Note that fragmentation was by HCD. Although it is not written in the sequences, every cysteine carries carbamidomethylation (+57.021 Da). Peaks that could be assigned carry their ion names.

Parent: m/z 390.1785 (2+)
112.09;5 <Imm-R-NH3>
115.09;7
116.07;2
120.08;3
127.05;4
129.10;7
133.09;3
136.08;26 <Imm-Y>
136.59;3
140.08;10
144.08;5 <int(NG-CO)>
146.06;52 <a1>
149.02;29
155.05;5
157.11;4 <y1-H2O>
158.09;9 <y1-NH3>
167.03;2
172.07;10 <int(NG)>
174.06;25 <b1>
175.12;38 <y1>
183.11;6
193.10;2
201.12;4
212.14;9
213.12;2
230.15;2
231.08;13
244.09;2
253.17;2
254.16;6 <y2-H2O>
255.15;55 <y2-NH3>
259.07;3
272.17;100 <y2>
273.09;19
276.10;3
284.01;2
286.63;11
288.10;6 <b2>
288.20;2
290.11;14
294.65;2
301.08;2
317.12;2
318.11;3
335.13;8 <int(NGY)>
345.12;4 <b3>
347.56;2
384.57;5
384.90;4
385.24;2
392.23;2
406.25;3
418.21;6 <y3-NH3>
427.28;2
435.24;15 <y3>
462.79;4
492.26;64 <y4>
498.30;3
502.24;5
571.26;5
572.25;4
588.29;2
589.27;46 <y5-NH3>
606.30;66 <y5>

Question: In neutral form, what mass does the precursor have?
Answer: By the relation M = (m/z − 1.00728) × 2, M is 778.342 Da.

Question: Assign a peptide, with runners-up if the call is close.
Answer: [Acetyl]-MNGYPR, firm, 98%

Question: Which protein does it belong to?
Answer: DnaJ homolog subfamily B member 4 (DNAJB4, Q9UDY4), residues 139 to 144.

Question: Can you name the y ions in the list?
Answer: y1, y2, y3, y4 and y5.